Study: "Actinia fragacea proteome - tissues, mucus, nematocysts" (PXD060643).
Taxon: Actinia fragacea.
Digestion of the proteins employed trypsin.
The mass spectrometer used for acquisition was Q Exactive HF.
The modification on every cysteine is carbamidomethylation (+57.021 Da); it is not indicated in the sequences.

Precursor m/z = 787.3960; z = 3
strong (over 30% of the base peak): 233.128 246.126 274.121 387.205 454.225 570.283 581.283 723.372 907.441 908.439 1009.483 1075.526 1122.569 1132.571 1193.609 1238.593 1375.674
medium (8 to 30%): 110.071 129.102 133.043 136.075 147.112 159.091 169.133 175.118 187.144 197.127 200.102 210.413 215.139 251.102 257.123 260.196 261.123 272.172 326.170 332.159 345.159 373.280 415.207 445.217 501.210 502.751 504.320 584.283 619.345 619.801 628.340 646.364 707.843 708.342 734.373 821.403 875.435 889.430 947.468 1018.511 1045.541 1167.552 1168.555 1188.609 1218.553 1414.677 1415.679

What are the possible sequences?
CIAVHPTQPYALTSSDDMLIK
ID confidence: 0.99
Close rivals: nothing close

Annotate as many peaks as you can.
110.07: H immonium
129.10: y(1)-H2O
133.04: a(1)
136.08: Y immonium
147.11: y(1)
187.14: y(3)++
197.13: int(LT-H2O)
215.14: int(LT)
233.13: int(PY-CO)
246.13: a(2)
260.20: y(2)
261.12: int(PY)
274.12: b(2)
332.16: int(PYA)
345.16: b(3)
373.28: y(3)
445.22: b(8)-H2O++
454.23: b(8)++
502.75: b(9)++
504.32: y(4)
581.28: b(5)
584.28: b(10)++
619.35: y(5)
619.80: b(11)++
734.37: y(6)
821.40: y(7)
889.43: b(8)-H2O
907.44: b(8)
908.44: y(8)
1009.48: y(9)
1122.57: y(10)
1167.55: b(10)
1168.56: b(10) 13C
1193.61: y(11)
1238.59: b(11)

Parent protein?
Coatomer subunit beta' (LOC116298777, A0A6P8I3Q1, Actinia tenebrosa), residues 104 to 124.

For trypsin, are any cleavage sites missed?
No missed sites.

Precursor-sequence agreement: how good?
The calculated m/z comes out at 787.3923, for an error of +4.6 ppm.